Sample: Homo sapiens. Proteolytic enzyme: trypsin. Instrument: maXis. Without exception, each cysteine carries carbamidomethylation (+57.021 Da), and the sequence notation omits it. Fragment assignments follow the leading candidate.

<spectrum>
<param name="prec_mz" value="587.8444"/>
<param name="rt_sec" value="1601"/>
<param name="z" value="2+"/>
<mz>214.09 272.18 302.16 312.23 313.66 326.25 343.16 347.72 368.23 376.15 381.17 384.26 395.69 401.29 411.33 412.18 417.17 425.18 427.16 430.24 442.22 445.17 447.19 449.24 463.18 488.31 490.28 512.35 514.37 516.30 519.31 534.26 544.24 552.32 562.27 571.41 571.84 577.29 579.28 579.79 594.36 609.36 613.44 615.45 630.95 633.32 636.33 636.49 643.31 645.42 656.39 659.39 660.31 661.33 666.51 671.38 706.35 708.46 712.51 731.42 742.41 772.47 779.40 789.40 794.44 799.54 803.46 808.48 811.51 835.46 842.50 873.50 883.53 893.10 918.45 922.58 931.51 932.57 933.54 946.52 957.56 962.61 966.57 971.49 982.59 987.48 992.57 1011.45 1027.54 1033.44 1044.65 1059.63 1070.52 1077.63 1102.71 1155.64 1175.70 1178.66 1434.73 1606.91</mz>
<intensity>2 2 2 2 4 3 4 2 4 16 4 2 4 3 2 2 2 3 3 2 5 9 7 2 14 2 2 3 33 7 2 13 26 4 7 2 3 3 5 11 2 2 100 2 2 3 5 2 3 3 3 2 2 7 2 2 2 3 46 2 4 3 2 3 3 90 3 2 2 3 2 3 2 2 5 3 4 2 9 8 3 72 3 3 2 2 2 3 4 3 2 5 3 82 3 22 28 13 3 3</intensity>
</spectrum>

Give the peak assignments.
y3 +LLR 401.29; y4 +L 514.37; y5 +V 613.44; y6 +V 712.51; y7 +S 799.54; y8 +Y 962.61; y9 +D 1077.63; b3 +PDY 376.15; b4 +S 463.18; b6 +VV 661.33; y3-NH3 384.26; y9-H2O 1059.63; b4-H2O 445.17; b5-H2O 544.24; b6-H2O 643.31; int(VVL) 312.23; int(YSVV) 449.24

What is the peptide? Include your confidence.
PDYSVVLLLR
Confidence: confident

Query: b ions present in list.
b3, b4 and b6.

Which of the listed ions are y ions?
y3, y4, y5, y6, y7, y8 and y9.